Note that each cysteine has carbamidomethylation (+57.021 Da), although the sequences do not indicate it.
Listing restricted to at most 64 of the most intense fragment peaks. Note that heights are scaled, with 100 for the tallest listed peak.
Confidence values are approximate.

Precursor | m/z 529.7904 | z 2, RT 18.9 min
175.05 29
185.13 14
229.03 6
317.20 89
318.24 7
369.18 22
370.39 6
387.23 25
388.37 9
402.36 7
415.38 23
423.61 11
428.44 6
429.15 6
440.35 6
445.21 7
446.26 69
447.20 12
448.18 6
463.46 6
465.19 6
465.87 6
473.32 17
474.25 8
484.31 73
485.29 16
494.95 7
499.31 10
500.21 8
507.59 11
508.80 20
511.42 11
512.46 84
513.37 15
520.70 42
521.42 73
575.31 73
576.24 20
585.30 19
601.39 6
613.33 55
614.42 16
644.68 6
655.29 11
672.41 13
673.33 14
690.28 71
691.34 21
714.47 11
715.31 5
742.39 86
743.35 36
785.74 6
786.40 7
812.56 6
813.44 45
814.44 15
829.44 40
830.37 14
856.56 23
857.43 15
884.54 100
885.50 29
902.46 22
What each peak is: y1 at 175.05, y3 at 317.20, y4 at 446.26, y5 at 575.31, y6 at 690.28, y8++ at 473.32, b3 at 369.18, b4 at 484.31, b5 at 613.33, b6 at 742.39, b7 at 813.44, b8 at 884.54, y4-NH3 at 429.15, y6-NH3 at 673.33, a2 at 185.13, parent-H2O++ at 520.70, y4 isotope at 447.20, b4 isotope at 485.29, y5 isotope at 576.24, b5 isotope at 614.42, y6 isotope at 691.34, b6 isotope at 743.35, b7 isotope at 814.44, b8 isotope at 885.50
Peptide: LVRDEEAAR [99%]
Molecular formula: C43H75N15O16
Monoisotopic mass: 1057.5516 Da
Share of listed intensity explained: 62%
Cleavages seen: 7 of 8
Stretches of unproven order: V2-R3

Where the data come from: Sample conditions: organism: Azotobacter chroococcum; strain: NCIMB 8003; material: cells. For digestion, trypsin was used. Instrument used: Orbitrap Fusion. Fragmentation used: CID. Low-resolution MS/MS; allow 0.5 m/z on fragment masses.